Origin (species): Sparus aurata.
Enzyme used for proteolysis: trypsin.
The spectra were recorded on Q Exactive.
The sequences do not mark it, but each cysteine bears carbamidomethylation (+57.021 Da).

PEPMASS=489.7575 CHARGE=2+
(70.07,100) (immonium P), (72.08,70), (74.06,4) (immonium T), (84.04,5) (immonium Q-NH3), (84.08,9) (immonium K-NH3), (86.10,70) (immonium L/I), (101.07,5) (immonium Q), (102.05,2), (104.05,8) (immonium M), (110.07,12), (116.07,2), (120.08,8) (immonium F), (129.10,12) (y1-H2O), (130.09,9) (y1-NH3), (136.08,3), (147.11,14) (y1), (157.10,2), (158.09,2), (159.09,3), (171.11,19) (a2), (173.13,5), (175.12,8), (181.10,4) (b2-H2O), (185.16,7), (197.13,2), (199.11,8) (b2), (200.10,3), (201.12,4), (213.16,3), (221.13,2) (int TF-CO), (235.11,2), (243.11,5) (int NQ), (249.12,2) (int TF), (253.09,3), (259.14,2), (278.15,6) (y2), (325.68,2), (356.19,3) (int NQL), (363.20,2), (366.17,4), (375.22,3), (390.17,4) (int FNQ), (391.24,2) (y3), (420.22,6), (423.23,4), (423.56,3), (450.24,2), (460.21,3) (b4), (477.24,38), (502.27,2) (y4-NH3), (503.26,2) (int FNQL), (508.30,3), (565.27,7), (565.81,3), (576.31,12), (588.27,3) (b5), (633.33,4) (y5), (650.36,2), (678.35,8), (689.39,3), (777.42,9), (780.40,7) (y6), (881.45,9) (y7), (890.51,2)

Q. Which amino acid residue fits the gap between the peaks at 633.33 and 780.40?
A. Subtraction gives 147.07, which matches the residue mass of phenylalanine (F) (147.07).

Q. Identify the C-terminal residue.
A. Lysine [K].

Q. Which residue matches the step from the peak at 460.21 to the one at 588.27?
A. Observed difference: 128.06. Matching residue: glutamine (Q). Residue mass: 128.06.

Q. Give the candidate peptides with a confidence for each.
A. PTFNQLMK (very high)

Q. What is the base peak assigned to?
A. Ion: immonium P. m/z: 70.07. Corresponds to the immonium ion of proline.